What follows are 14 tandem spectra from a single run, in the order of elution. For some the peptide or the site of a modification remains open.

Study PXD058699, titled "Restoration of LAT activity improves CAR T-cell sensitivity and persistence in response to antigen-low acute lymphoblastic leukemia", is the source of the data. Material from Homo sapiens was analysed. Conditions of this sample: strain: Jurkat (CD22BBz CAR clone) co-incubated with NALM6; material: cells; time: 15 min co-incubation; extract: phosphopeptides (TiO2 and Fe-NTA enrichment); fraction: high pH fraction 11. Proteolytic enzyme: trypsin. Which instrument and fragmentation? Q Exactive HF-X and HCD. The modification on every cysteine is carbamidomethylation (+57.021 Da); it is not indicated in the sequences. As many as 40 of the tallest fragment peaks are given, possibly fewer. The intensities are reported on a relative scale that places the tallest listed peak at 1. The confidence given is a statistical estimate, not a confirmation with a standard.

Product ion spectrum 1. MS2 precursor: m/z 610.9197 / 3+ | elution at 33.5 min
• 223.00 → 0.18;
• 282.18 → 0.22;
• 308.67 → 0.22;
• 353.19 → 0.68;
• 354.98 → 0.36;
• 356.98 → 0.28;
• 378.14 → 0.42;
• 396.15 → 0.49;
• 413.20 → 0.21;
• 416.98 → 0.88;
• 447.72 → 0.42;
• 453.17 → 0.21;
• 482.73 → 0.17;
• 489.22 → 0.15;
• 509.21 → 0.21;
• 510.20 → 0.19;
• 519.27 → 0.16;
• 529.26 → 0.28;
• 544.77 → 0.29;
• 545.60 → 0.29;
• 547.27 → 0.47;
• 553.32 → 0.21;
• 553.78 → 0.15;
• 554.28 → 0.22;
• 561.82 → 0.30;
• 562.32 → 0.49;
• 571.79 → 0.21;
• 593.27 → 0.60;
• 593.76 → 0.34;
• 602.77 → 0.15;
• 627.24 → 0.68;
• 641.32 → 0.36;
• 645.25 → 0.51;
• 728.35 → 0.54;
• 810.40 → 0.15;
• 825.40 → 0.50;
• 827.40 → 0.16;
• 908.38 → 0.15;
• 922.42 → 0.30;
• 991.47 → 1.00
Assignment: R(+6.02)NS(+79.97)NSPPS(+79.97)PSSMNQR(+6.02)
P(correct): 0.75
Not ruled out: R(+6.02)NSNS(+79.97)PPS(+79.97)PSSMNQR(+6.02) (0.20)
Annotated peaks under the best match: y7++ at 413.20; y8-H3PO4++ at 447.72; y10-H3PO4++ at 544.77; b5-H3PO4 at 547.27; y4 at 554.28; y10++ at 593.76; b5-H2O at 627.24; y5 at 641.32; b5 at 645.25; y6 at 728.35; y7 at 825.40; b8-H3PO4 at 908.38; y9-H3PO4 at 991.47

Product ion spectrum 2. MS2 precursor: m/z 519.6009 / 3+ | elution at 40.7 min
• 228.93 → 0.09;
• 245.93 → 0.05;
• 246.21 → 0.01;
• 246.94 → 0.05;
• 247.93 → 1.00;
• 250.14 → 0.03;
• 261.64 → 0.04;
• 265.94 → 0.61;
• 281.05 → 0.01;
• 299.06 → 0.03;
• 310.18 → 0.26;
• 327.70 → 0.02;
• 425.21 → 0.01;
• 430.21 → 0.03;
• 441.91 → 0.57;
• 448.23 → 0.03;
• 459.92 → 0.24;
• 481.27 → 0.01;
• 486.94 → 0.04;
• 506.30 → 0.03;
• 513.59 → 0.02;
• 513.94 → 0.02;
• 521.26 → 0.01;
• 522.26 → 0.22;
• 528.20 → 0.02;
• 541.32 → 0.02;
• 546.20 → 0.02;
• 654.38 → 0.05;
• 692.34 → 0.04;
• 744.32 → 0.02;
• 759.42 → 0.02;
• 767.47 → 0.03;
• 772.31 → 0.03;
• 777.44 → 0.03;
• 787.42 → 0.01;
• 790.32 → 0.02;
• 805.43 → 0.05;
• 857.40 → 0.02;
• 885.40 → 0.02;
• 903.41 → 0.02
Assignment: ESR(+6.02)S(+79.97)PFLK(+4.03)PDER(+6.02)
P(correct): 0.65
Not ruled out: ES(+79.97)R(+6.02)SPFLK(+4.03)PDER(+6.02) (0.30)
Annotated peaks under the best match: y4++ at 261.64; y2 at 310.18; y5++ at 327.70; y3 at 425.21; b4-H3PO4 at 448.23; precursor-H3PO4+++ at 486.94; y8++ at 506.30; precursor-H2O+++ at 513.59; y4 at 522.26; b4-H2O at 528.20; b4 at 546.20; y5 at 654.38; b6-H3PO4 at 692.34; y6 at 767.47; b6-H2O at 772.31; b6 at 790.32; b7-H3PO4 at 805.43; b7-H2O at 885.40; b7 at 903.41

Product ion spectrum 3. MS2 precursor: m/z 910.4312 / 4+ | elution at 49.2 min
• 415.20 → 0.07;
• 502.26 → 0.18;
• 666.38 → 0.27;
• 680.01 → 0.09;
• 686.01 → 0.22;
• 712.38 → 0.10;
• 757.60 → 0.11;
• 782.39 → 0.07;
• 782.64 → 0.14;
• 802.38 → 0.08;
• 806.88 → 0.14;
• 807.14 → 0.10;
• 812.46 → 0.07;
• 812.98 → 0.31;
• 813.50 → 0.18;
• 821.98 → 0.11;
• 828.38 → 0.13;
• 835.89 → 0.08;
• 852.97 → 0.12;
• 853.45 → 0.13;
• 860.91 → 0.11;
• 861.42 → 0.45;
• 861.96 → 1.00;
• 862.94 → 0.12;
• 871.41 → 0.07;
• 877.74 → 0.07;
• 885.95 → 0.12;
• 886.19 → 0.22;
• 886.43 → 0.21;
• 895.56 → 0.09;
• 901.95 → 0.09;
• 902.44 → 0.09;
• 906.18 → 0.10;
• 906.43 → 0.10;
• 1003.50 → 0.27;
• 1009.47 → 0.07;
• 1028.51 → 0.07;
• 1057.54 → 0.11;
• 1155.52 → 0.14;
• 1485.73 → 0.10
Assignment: IWDPTPSHT(+79.97)PAGAATPGR(+6.02)GDTPGHATPGHGGATSSAR(+6.02)
P(correct): 0.20
Not ruled out: IWDPT(+79.97)PSHTPAGAATPGR(+6.02)GDTPGHATPGHGGATSSAR(+6.02) (0.15); IWDPTPSHTPAGAAT(+79.97)PGR(+6.02)GDTPGHATPGHGGATSSAR(+6.02) (0.10); IWDPTPS(+79.97)HTPAGAATPGR(+6.02)GDTPGHATPGHGGATSSAR(+6.02) (0.10); none of these (0.45)
Annotated peaks under the best match: b3 at 415.20; y11++ at 502.26; y22+++ at 686.01; y8 at 712.38; y34++++ at 806.88; y34++++ isotope at 807.14; precursor-NH3++++ at 906.18; precursor-NH3++++ isotope at 906.43; y11 at 1003.50; y32+++ at 1009.47; y22++ at 1028.51; b23-NH3++ at 1155.52; b15-H3PO4 at 1485.73

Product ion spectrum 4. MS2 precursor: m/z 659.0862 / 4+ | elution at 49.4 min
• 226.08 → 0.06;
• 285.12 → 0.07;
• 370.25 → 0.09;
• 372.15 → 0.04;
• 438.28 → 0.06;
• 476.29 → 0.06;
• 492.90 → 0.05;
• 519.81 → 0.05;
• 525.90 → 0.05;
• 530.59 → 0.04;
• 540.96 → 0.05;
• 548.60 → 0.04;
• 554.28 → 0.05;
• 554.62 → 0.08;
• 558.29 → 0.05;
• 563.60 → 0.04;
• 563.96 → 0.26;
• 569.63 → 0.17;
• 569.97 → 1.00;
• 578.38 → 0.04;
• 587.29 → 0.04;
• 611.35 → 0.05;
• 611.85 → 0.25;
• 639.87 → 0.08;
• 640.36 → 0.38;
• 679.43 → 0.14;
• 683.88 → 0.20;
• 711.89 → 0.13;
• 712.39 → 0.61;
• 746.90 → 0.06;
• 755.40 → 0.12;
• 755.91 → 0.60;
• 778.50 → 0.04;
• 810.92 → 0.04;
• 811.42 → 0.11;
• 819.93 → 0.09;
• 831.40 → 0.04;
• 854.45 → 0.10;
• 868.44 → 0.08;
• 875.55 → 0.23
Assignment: IPQNPS(+79.97)PHTHQQQNAPVTVIQSK(+4.03)
P(correct): 0.55
Not ruled out: none of these (0.45)
Annotated peaks: y8++ at 438.28; y5 at 578.38; y6 at 679.43; y7 at 778.50; y8 at 875.55

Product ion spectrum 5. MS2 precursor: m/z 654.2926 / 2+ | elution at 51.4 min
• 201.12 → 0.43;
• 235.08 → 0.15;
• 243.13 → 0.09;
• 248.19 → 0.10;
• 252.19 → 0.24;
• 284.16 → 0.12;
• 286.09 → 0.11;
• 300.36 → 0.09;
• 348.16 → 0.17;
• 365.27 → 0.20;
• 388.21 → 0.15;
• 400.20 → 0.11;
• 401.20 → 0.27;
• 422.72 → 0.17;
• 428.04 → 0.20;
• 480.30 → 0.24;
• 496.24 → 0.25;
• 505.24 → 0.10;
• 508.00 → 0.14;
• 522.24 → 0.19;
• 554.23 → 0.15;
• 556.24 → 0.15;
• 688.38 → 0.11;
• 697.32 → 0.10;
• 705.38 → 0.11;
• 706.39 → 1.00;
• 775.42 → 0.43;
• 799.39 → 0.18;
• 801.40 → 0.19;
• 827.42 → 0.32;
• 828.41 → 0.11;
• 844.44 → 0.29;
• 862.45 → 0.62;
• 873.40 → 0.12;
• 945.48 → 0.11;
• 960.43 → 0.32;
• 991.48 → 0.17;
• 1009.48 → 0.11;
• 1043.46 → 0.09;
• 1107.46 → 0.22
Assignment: SLM(+15.99)SS(+79.97)PEDLTK(+4.03)
P(correct): 0.99
Calculated monoisotopic mass: 1306.5666 Da | Explained intensity: 61%
Annotated peaks: b2 at 201.12; int. M(+15.99)S at 235.08; y2 at 252.19; b3-CH4SO at 284.16; b3 at 348.16; y3 at 365.27; y7-H3PO4++ at 388.21; y4 at 480.30; y9-H3PO4++ at 505.24; y9-CH4SO++ at 522.24; y9++ at 554.23; y6-H2O at 688.38; y6 at 706.39; y7-H3PO4 at 775.42; y8-H3PO4 at 862.45; y7 at 873.40; y8 at 960.43; y9-H3PO4 at 1009.48; y9-CH4SO at 1043.46; y9 at 1107.46

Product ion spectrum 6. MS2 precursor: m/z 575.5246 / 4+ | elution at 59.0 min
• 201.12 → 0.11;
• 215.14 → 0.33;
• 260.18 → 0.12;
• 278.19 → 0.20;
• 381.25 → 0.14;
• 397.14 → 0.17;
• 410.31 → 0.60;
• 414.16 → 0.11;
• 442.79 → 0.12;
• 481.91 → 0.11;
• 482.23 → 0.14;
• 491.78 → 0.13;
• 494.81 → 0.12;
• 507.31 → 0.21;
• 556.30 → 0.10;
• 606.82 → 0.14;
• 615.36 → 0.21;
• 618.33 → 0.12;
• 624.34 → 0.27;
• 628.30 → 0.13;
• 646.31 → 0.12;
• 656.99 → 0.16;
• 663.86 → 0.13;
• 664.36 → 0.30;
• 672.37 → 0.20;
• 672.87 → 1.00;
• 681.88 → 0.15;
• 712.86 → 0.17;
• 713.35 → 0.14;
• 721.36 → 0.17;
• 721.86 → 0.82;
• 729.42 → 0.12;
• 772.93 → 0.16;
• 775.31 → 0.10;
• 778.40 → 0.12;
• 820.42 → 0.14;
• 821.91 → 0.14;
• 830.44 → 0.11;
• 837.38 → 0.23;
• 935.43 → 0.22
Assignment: TLQTDSIDS(+79.97)FETQR(+6.02)T(+79.97)PR(+6.02)K(+4.03)
P(correct): 0.85
Not ruled out: TLQTDSIDS(+79.97)FET(+79.97)QR(+6.02)TPR(+6.02)K(+4.03) (0.05)
Calculated monoisotopic mass: 2298.0635 Da | Explained intensity: 38%
Annotated peaks under the best match: b2 at 215.14; y3 at 410.31; y7-H3PO4++ at 442.79; y7++ at 491.78; y8-H3PO4++ at 507.31; y8++ at 556.30; b6-H2O at 628.30; b6 at 646.31; y10-H3PO4++ at 664.36; y11-H3PO4++ at 721.86; y12-H3PO4++ at 778.40; y13-H3PO4++ at 821.91

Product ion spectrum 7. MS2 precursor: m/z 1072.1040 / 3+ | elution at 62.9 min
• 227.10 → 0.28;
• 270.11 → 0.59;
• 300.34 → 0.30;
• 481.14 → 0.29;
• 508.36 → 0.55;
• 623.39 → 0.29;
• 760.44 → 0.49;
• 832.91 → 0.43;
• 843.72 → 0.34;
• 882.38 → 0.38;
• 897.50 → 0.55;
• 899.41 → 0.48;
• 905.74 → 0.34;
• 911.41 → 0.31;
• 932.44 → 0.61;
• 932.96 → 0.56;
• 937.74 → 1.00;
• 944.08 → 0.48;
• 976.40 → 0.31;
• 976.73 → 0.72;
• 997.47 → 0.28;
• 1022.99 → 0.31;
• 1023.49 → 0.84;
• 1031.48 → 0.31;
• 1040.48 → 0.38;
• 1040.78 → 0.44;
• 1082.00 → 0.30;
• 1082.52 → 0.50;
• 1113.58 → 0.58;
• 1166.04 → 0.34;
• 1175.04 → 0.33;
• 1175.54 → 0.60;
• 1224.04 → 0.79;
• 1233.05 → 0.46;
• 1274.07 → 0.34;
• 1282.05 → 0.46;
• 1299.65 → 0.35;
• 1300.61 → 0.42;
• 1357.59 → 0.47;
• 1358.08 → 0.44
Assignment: GT(+79.97)EPSTDGETS(+79.97)EAESNYSVSEHHDTILR(+6.02)
P(correct): 0.25
Not ruled out: GTEPS(+79.97)TDGETS(+79.97)EAESNYSVSEHHDTILR(+6.02) (0.20); GT(+79.97)EPSTDGET(+79.97)SEAESNYSVSEHHDTILR(+6.02) (0.10); GTEPS(+79.97)TDGET(+79.97)SEAESNYSVSEHHDTILR(+6.02) (0.10); none of these (0.35)
Annotated peaks under the best match: b3-H3PO4 at 270.11; y4 at 508.36; y5 at 623.39; y6 at 760.44; y7 at 897.50; y18-H3PO4++ at 1031.48; y19-H3PO4++ at 1082.00; y9 at 1113.58; y21-H3PO4++ at 1175.04; y21-H3PO4++ isotope at 1175.54; y21++ at 1224.04

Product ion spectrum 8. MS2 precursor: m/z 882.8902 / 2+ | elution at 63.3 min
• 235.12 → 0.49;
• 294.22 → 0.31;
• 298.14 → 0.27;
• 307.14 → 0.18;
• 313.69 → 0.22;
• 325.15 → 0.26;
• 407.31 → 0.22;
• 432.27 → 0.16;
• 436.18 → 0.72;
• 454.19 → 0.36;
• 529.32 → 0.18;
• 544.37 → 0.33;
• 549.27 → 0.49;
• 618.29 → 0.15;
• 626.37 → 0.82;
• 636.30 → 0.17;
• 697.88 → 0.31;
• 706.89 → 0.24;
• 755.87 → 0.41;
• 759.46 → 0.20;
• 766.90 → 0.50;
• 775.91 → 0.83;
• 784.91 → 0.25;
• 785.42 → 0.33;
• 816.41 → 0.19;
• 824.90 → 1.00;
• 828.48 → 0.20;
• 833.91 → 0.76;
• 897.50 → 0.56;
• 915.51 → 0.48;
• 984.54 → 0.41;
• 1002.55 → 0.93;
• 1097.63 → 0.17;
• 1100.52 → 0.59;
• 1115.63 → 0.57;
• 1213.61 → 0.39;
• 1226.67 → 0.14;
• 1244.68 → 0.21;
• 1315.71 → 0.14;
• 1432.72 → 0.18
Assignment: SS(+79.97)PAELSSS(+79.97)SQHLLR(+6.02)
P(correct): 0.80
Not ruled out: SS(+79.97)PAELSSSS(+79.97)QHLLR(+6.02) (0.05); S(+79.97)SPAELSSS(+79.97)SQHLLR(+6.02) (0.05)
Annotated peaks under the best match: y2 at 294.22; int. PAE at 298.14; b4-H3PO4 at 325.15; y3 at 407.31; b5-H3PO4 at 454.19; y4 at 544.37; y13-H3PO4++ at 706.89; y13++ at 755.87; y6 at 759.46; y7-H3PO4 at 828.48; y8-H3PO4 at 915.51; y9-H3PO4 at 1002.55; y9 at 1100.52; y10-H3PO4 at 1115.63; y10 at 1213.61; y11-H3PO4 at 1244.68; y12-H3PO4 at 1315.71

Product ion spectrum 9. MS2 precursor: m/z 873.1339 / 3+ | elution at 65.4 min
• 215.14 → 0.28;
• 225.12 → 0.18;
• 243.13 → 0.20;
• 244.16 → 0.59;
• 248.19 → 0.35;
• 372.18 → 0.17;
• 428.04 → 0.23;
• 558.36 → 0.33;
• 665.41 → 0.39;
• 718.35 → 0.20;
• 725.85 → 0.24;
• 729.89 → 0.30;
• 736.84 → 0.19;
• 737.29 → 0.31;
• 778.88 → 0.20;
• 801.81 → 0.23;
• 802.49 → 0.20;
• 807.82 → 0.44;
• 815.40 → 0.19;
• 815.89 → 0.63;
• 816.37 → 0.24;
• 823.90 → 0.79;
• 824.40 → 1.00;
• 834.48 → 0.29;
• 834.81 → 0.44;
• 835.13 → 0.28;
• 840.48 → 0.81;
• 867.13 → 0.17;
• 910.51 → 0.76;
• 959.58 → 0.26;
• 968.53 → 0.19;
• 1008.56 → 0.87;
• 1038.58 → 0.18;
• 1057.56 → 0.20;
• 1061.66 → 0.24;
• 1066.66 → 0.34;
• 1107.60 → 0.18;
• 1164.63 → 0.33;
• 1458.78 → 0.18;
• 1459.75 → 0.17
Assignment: ELEK(+4.03)PIQSK(+4.03)PQS(+79.97)PVIQAAAVS(+79.97)PK(+4.03)
P(correct): 0.90
Calculated monoisotopic mass: 2616.3719 Da | Explained intensity: 43%
Annotated peaks: a2 at 215.14; b2-H2O at 225.12; b2 at 243.13; y5-H3PO4++ at 244.16; y2 at 248.19; b3 at 372.18; y6-H3PO4 at 558.36; y14-H3PO4++ at 729.89; y14++ at 778.88; precursor-H3PO4+++ at 840.48; precursor-H2O+++ at 867.13; y9 at 968.53; y19-H3PO4++ at 1008.56; y19++ at 1057.56; b9 at 1061.66; y11-H3PO4 at 1066.66; y11 at 1164.63; y14-H3PO4 at 1458.78

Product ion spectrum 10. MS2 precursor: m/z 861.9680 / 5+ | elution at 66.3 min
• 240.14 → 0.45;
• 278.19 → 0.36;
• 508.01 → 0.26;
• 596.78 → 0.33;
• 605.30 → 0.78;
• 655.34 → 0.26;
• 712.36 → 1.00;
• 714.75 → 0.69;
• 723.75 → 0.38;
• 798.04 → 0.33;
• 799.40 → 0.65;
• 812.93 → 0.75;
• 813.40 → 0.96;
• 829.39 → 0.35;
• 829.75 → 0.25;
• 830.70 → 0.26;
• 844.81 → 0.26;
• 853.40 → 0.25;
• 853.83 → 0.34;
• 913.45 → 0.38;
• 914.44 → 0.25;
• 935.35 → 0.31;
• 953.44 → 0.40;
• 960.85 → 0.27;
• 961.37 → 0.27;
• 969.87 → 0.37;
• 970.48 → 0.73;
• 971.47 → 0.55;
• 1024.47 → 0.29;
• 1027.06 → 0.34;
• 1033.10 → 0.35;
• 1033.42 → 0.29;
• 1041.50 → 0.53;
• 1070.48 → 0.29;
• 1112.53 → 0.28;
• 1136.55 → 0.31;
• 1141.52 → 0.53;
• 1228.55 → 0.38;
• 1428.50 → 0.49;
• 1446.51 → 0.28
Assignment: ESHSPY(+79.97)YHSYDPYYSPSYM(+15.99)HPGQVGAPAAGNSGSTQGMK(+4.03)
P(correct): 0.40
Not ruled out: ESHSPYY(+79.97)HSYDPYYSPSYM(+15.99)HPGQVGAPAAGNSGSTQGMK(+4.03) (0.35); ESHS(+79.97)PYYHSYDPYYSPSYM(+15.99)HPGQVGAPAAGNSGSTQGMK(+4.03) (0.05); none of these (0.20)
Annotated peaks under the best match: int. APA at 240.14; y13-NH3++ at 596.78; y13++ at 605.30; y6 at 655.34; y7 at 712.36; b11-H2O++ at 714.75; b11++ at 723.75; y8 at 799.40; b13-H2O++ at 844.81; b14++ at 935.35; y10-NH3 at 953.44; b15-H2O++ at 969.87; y11-NH3 at 1024.47; y11 at 1041.50; y12 at 1112.53; b11-H2O at 1428.50; b11 at 1446.51

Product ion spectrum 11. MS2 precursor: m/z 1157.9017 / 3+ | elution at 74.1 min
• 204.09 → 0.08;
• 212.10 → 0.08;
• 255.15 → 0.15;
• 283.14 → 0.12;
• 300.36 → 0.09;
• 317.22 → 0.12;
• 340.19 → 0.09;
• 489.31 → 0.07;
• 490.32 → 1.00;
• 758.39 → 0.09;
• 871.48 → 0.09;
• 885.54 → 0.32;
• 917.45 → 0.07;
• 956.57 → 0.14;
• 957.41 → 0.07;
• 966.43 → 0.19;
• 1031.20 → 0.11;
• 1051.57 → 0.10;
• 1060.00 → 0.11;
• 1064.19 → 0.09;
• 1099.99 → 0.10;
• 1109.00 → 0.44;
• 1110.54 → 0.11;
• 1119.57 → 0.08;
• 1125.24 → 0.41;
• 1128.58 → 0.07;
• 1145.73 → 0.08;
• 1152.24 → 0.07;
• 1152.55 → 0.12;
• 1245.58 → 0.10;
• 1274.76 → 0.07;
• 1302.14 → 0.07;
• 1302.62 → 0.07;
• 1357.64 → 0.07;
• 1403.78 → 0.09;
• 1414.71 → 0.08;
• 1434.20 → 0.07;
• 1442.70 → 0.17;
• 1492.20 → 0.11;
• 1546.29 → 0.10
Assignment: GPGAPGLAHLQESQAGS(+79.97)DTDVEEGK(+4.03)APQAVPLEK(+4.03)
P(correct): 0.55
Not ruled out: GPGAPGLAHLQESQAGSDT(+79.97)DVEEGK(+4.03)APQAVPLEK(+4.03) (0.30); GPGAPGLAHLQES(+79.97)QAGSDTDVEEGK(+4.03)APQAVPLEK(+4.03) (0.05)
Annotated peaks under the best match: b3 at 212.10; a4 at 255.15; b4 at 283.14; int. PLE at 340.19; y4 at 490.32; b9 at 758.39; b10 at 871.48; y8 at 885.54; y9 at 956.57; precursor-H3PO4+++ at 1125.24; b12 at 1128.58; y11 at 1145.73; precursor-NH3+++ at 1152.24; y12 at 1274.76; y25++ at 1357.64; y13 at 1403.78; b15 at 1414.71; b30-H3PO4++ at 1442.70; y30-H3PO4++ at 1546.29

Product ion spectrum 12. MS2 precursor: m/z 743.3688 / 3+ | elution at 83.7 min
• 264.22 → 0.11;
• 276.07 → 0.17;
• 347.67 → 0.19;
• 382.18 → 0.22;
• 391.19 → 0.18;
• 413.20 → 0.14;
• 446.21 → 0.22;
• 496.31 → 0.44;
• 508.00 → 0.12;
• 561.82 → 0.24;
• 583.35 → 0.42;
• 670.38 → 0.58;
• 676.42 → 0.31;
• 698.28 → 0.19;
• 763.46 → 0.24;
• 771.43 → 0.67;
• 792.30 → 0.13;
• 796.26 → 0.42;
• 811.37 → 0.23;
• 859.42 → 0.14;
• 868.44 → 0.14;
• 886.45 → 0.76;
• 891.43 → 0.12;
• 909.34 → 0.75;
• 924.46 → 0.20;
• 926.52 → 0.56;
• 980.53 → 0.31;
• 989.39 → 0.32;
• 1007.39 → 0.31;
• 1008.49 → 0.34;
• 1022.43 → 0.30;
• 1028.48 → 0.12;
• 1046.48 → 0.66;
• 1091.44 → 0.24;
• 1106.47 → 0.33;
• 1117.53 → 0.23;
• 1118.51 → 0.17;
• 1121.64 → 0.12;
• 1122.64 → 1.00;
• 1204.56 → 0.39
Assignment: R(+6.02)SLS(+79.97)M(+15.99)DSQVPVYSPSIDLK(+4.03)
P(correct): 0.50
Not ruled out: R(+6.02)S(+79.97)LSM(+15.99)DSQVPVYSPSIDLK(+4.03) (0.40)
Annotated peaks under the best match: y2 at 264.22; b6-H3PO4++ at 347.67; b7-H3PO4++ at 391.19; int. PSID at 413.20; y10++ at 561.82; y6 at 676.42; b6 at 792.30; y8 at 926.52; b8-H2O at 989.39; b8 at 1007.39; b9-H3PO4 at 1008.49; b9 at 1106.47; y10 at 1122.64

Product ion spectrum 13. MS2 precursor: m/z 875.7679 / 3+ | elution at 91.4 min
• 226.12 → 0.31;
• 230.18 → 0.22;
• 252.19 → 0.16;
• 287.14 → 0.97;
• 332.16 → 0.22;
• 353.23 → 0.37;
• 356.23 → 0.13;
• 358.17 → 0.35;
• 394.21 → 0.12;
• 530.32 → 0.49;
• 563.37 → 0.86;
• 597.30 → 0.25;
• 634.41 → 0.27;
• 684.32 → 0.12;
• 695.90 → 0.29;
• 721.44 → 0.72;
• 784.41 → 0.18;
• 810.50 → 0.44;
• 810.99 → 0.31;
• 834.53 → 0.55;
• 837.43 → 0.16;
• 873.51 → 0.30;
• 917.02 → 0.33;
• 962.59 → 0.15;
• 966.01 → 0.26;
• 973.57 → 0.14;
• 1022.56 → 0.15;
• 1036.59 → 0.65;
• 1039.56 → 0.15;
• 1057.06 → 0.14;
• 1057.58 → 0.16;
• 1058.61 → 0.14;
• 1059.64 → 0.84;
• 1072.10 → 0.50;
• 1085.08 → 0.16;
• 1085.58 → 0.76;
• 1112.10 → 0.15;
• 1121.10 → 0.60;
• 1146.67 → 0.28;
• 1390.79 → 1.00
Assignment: TGQAGS(+79.97)LSGS(+79.97)PK(+4.03)PFSPQLSAPITTK(+4.03)
P(correct): 0.98
Calculated monoisotopic mass: 2624.2740 Da | Explained intensity: 77%
Annotated peaks: int. PQ at 226.12; int. PK(+4.03) at 230.18; y2 at 252.19; b3 at 287.14; int. PFS at 332.16; y3 at 353.23; b4 at 358.17; y10++ at 530.32; y5 at 563.37; b7-H3PO4 at 597.30; y6 at 634.41; y13++ at 695.90; y7 at 721.44; y8 at 834.53; y17-H3PO4++ at 873.51; y18-H3PO4++ at 917.02; y9 at 962.59; y18++ at 966.01; y19-H3PO4++ at 973.57; y19++ at 1022.56; y20-H3PO4++ at 1057.06; y10 at 1059.64; y21-H3PO4++ at 1085.58; y22-H3PO4++ at 1121.10; y11 at 1146.67; y13 at 1390.79

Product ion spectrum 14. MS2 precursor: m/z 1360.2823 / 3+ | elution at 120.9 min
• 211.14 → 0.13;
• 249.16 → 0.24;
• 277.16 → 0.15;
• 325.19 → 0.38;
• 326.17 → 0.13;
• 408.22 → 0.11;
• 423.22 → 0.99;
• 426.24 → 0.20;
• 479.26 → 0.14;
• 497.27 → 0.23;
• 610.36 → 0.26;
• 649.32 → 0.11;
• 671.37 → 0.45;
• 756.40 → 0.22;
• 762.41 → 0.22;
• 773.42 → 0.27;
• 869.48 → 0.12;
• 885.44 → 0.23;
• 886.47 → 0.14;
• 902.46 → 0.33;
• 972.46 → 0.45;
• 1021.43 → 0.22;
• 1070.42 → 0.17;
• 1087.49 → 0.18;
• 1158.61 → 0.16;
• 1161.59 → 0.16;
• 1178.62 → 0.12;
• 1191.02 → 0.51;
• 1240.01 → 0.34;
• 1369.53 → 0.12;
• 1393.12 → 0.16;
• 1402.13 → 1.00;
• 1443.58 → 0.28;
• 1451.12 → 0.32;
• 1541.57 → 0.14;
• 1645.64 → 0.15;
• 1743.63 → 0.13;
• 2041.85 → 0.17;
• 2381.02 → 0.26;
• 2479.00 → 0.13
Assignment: YLPLNTALYEPPLDPELPALDSDGDS(+79.97)DDGEDGR(+6.02)GDEK(+4.03)
P(correct): 0.90
Calculated monoisotopic mass: 4077.8137 Da | Explained intensity: 84%
Annotated peaks: int. LP at 211.14; a2 at 249.16; b2 at 277.16; int. PLN at 325.19; int. PPLD at 423.22; int. PLNT at 426.24; int. PLNTA at 497.27; int. PLNTAL at 610.36; int. PPLDPE at 649.32; y6 at 671.37; b7-NH3 at 756.40; b7 at 773.42; b8-NH3 at 869.48; y9 at 972.46; y20-H3PO4++ at 1021.43; y20++ at 1070.42; y10 at 1087.49; b10-NH3 at 1161.59; b10 at 1178.62; y23-H3PO4++ at 1191.02; y23++ at 1240.01; y12 at 1369.53; y27-H3PO4++ at 1402.13; y14-H3PO4 at 1443.58; y27++ at 1451.12; y14 at 1541.57; y16-H3PO4 at 1645.64; y16 at 1743.63; y20-H3PO4 at 2041.85; y23-H3PO4 at 2381.02; y23 at 2479.00